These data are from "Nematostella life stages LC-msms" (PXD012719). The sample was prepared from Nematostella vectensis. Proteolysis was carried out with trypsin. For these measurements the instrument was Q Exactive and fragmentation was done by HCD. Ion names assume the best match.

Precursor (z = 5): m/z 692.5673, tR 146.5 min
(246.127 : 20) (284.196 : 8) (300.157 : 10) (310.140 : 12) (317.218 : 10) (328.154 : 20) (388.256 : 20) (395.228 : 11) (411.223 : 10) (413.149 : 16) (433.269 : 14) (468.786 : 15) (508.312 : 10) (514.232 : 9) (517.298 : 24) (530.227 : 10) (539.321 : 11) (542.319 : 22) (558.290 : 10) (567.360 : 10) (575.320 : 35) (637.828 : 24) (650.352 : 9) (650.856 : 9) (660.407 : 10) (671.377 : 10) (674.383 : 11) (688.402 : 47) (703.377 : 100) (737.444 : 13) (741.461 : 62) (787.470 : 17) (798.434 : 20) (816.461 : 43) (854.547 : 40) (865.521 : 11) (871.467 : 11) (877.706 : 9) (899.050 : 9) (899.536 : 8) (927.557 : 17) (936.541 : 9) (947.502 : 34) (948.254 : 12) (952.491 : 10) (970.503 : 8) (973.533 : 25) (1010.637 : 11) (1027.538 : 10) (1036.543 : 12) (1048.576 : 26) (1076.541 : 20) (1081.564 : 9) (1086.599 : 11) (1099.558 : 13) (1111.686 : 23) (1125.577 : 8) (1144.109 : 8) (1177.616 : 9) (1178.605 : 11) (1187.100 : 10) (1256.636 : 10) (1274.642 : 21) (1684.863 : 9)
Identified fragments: 317.22 (y3 +GIK), 388.26 (y4 +A), 517.30 (y5 +E), 703.38 (y6 +W), 816.46 (y7 +L), 947.50 (y8 +M), 1076.54 (y9 +E), 1274.64 (y11 +PT), 637.83 (y11^2), 1684.86 (y15), 1036.54 (y19^2), 1187.10 (y22^2 +SDV), 284.20 (b3 +LGL), 575.32 (b5 +YQ), 688.40 (b6 +L), 787.47 (b7 +V), 973.53 (b9 +GE), 1256.64 (y11-H2O), 1027.54 (y19-H2O^2), 558.29 (b5-NH3), 671.38 (b6-NH3), 660.41 (a6), 300.16 (internal GEI), 411.22 (internal PIAE)
Best candidate: LGLYQLVGEISDVGTTKPIAEPTEMLWEAGIK (0.99)
Calculated monoisotopic mass: 3457.8055 Da; Precursor mass error: -1.5 ppm; Matched intensity: 48%; Cleavages seen: 16 of 31; Neutral mass: 3457.800 Da; Residues the ladder does not order: L1-L3, Y4-Q5, G8-E9, S11-V13, G14-K17, P18-E21, P22-T23, G30-K32